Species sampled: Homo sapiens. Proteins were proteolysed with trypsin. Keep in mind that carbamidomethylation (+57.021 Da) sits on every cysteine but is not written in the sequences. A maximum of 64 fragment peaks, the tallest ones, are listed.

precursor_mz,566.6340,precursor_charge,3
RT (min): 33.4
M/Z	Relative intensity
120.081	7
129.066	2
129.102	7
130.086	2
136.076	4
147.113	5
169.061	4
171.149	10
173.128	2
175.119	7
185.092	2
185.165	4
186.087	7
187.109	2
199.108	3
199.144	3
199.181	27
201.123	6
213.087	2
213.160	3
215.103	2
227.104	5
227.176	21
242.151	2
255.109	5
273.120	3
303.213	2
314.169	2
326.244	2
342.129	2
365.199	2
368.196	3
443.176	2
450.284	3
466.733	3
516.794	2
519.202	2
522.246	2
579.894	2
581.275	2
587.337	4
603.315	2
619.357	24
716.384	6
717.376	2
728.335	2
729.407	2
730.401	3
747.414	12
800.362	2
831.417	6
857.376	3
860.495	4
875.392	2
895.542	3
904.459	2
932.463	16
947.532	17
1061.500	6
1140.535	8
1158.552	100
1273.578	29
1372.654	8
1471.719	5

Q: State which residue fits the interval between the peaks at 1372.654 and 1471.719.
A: The residue mass of valine (V) is 99.068, which matches the gap of 99.065.

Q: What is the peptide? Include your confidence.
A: LLVVDPETDEHFKR
Certainty: very strong

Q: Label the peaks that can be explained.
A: y1 (175.119), y2 (303.213), y3 (450.284), y4 (587.337), y5 (716.384), y6 (831.417), y7 (932.463), y7++ (466.733), y8 (1061.500), y9 (1158.552), y10 (1273.578), y11 (1372.654), y12 (1471.719), b2 (227.176), b3 (326.244), y8-H2O++ (522.246), y9-H2O (1140.535), a2 (199.181), int. VV-CO (171.149), int. DP-CO (185.092), int. LV-CO (185.165), int. VD-CO (187.109), int. PE-CO (199.108), int. VV (199.144), int. DP (213.087), int. LV (213.160), int. VD (215.103), int. PE (227.104), int. VVD (314.169), int. DPE (342.129), int. DPET (443.176), imm F (120.081)
Another precursor seems to contribute: GQSIQPFISR, charge 2, m/z 566.81; its peaks: b2 (186.087), b3 (273.120), y5 (619.357), y6 (747.414), y7 (860.495), y8 (947.532)